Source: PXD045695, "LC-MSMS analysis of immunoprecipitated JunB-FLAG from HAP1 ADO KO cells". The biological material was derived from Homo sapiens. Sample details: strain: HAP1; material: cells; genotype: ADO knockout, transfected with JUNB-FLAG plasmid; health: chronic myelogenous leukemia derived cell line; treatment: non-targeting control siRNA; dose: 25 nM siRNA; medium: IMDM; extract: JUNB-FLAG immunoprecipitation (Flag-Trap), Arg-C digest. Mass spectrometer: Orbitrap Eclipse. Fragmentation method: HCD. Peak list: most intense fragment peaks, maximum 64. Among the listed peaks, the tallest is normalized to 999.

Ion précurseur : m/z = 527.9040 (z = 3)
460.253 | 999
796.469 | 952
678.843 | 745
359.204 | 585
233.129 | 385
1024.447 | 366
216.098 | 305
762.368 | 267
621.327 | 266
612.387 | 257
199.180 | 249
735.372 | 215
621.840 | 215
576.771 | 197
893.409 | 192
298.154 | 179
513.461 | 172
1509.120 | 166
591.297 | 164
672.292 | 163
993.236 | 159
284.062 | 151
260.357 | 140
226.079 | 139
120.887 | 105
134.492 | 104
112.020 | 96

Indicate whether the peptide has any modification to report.
Negative.

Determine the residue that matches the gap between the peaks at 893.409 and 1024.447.
Gap: 131.038 | Match: methionine (M) | Residue mass: 131.040

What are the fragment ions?
359.204 -> y3+ +SPR | 460.253 -> y4+ +T | 591.297 -> y5+ +M | 762.368 -> y7+ +GN | 893.409 -> y8+ +M | 1024.447 -> y9+ +M | 576.771 -> y10++ +K | 226.079 -> b2-H2O+ | 672.292 -> b5-NH3+ | 216.098 -> a2+

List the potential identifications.
NEWKMMGNMTSPR [0.99]